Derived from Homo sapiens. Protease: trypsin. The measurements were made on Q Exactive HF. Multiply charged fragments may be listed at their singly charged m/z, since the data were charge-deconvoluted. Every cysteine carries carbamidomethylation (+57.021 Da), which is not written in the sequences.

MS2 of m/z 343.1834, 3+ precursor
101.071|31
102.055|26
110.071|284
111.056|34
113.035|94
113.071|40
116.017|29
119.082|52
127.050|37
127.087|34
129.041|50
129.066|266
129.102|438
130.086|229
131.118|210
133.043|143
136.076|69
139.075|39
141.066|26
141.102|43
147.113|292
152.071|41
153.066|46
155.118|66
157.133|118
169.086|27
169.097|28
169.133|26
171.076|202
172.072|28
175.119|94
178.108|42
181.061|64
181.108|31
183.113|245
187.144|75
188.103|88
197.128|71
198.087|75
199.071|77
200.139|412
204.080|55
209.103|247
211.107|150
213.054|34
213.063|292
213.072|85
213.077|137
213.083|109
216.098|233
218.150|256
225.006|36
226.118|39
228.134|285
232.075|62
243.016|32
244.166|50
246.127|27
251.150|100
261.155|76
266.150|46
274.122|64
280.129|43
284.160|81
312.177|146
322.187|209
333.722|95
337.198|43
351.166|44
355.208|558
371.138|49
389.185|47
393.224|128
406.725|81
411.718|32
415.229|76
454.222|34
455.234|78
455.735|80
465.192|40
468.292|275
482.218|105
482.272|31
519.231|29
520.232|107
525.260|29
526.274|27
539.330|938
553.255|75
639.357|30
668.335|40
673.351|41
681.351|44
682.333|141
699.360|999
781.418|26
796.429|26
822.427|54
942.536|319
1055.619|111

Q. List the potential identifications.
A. TNLCAIHAK [confident]

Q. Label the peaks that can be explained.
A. y6 = 699.360 | y5 = 539.330 | y3 = 355.208 | y1-H2O = 129.102 | y2-H2O = 200.139 | y1 = 147.113 | Imm-H = 110.071 | y4 = 468.292 | y2 = 218.150 | b2 = 216.098 | y1-NH3 = 130.086 | int(AIH) = 322.187 | Imm-C(cam) = 133.043 | y6-NH3 = 682.333 | int(AIHA) = 393.224 | int(CAIH) = 482.218 | a2 = 188.103 | y7²⁺ = 406.725 | y8-NH3²⁺ iso1 = 455.735 | y8-NH3²⁺ = 455.234 | b2-NH3 = 199.071 | b2-H2O = 198.087 | y3-H2O = 337.198 | y3²⁺ = 178.108